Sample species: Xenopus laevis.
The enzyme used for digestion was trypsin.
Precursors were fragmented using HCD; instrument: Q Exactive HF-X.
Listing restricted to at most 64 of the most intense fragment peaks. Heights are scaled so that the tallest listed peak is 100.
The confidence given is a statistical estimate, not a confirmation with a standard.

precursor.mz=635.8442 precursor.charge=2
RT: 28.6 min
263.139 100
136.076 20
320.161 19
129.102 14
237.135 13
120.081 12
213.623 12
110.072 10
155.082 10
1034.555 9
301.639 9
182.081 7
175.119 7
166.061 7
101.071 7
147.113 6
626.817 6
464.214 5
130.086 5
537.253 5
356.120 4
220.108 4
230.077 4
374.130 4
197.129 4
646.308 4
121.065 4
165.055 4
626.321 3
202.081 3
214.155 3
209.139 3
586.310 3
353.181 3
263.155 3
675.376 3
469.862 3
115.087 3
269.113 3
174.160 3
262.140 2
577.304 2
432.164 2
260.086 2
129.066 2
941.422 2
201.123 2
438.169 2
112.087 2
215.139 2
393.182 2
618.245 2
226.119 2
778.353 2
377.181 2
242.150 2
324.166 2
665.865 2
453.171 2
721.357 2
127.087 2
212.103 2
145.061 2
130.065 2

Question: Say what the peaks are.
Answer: immonium Q at 101.071 | immonium H at 110.072 | y1-H2O at 129.102 | y1-NH3 at 130.086 | y1 at 147.113 | a2 at 209.139 | b2 at 237.135 | y2 at 262.140 | b3 at 324.166 | y3 at 393.182 | y10-H2O(2+) at 577.304 | y10(2+) at 586.310 | y6 at 721.357 | y9 at 1034.555

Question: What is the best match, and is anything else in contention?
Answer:
* VHSILTQVMDK 0.99

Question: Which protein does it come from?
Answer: Platelet-derived growth factor receptor-like protein (pdgfrl.L, Q6INL1), residues 62 to 72 (not unique: other genes encoding it, 1).